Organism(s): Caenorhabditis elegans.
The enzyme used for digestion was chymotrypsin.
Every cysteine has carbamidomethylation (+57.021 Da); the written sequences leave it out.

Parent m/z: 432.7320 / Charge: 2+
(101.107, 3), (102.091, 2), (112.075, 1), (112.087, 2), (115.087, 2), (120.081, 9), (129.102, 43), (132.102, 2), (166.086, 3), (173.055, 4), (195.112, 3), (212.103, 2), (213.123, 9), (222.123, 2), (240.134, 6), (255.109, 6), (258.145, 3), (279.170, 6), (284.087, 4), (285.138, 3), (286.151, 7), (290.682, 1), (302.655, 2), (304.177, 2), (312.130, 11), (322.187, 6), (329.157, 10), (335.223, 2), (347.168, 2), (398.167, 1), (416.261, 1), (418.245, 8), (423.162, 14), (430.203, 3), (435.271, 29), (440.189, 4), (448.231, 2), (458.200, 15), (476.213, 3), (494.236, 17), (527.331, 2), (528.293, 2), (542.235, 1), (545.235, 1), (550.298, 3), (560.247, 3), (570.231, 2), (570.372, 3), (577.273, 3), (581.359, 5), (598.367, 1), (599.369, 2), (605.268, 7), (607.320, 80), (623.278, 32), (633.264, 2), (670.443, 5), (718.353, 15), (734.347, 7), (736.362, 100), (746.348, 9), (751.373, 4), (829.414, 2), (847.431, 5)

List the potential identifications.
* KEGDRFL [high]

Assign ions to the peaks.
m/z 132.102: y1
m/z 279.170: y2
m/z 435.271: y3
m/z 550.298: y4
m/z 607.320: y5
m/z 736.362: y6
m/z 258.145: b2
m/z 418.245: y3-NH3
m/z 718.353: y6-H2O
m/z 240.134: b2-H2O
m/z 285.138: b5-NH3++
m/z 101.107: a1
m/z 173.055: internal GD
m/z 304.177: internal RF
m/z 329.157: internal GDR
m/z 458.200: internal EGDR
m/z 112.087: imm(R-NH3)
m/z 120.081: imm(F)

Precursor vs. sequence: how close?
The theoretical value, m/z 432.7323, yields a relative error of -0.8 ppm.